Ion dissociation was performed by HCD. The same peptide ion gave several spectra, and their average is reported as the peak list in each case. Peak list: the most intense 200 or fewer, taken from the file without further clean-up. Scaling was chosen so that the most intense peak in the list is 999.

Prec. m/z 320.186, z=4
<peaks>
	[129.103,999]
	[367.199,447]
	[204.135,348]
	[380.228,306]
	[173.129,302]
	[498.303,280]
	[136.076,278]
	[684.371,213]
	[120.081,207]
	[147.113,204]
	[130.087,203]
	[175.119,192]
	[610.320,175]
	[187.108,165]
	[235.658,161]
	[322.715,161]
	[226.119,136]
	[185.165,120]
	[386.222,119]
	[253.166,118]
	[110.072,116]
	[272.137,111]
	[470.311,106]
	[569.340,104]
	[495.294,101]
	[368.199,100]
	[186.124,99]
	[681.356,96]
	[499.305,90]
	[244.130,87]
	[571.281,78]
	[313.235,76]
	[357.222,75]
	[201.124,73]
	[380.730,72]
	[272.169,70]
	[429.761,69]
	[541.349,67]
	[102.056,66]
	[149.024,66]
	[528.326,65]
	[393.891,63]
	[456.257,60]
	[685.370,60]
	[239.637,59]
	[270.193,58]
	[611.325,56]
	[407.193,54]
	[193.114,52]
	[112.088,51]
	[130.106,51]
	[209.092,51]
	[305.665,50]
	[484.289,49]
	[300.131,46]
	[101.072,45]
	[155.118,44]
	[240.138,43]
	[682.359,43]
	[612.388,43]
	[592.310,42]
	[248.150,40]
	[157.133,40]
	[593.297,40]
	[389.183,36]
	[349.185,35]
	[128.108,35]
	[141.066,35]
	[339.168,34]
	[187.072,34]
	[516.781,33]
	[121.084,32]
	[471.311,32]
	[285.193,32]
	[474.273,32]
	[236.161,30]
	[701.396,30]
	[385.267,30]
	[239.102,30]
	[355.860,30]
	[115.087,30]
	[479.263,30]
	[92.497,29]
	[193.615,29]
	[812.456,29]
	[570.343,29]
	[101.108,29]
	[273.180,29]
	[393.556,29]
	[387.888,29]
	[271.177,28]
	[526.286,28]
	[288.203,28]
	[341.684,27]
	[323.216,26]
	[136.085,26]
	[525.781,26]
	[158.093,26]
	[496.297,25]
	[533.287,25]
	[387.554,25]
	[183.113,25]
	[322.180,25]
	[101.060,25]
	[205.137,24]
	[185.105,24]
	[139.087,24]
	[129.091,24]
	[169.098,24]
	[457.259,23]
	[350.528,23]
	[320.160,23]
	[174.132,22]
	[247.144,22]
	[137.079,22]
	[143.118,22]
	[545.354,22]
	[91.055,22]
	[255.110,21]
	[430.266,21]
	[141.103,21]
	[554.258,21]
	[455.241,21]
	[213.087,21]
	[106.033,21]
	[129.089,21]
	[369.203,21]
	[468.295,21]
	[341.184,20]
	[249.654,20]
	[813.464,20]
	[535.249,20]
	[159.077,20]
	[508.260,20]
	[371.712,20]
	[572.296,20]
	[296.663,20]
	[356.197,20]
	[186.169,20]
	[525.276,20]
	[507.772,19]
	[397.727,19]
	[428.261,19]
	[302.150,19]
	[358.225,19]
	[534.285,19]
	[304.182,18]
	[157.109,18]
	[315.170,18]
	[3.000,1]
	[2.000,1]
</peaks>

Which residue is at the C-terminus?
K (lysine).

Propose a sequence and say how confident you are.
* VIRDLADKYGK | firm, 99%

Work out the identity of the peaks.
129.103,y1-H2O
367.199,y3
204.135,y2
498.303,IRDL internal
136.076,Imm-Y
147.113,y1
130.087,y1-NH3
610.320,y5
187.108,y2-NH3
185.165,a2
495.294,y4
368.199,y3 iso1
186.124,y2-H2O
681.356,y6
499.305,IRDL internal iso1
456.257,RDLA internal
239.637,y4-NH3²⁺
611.325,y5 iso1
407.193,DKY internal
112.088,Imm-R-NH3
130.106,y1-H2O iso1
305.665,y5²⁺
484.289,b4
682.359,y6 iso1
592.310,y5-H2O
248.150,y4²⁺
593.297,y5-NH3
349.185,y3-H2O
355.860,y9³⁺
101.108,Imm-K
393.556,y10³⁺
496.297,y4 iso1
533.287,y9²⁺
205.137,y2 iso1
457.259,RDLA internal iso1
137.079,Imm-Y iso1
455.241,y8²⁺
369.203,y3 iso2
341.184,y6²⁺
296.663,y5-H2O²⁺
356.197,y9³⁺ iso1
186.169,a2 iso1
397.727,y7²⁺
315.170,ADK internal

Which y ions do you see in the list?
y1, y2, y3, y4, y5, y6, y7, y8, y9 and y10.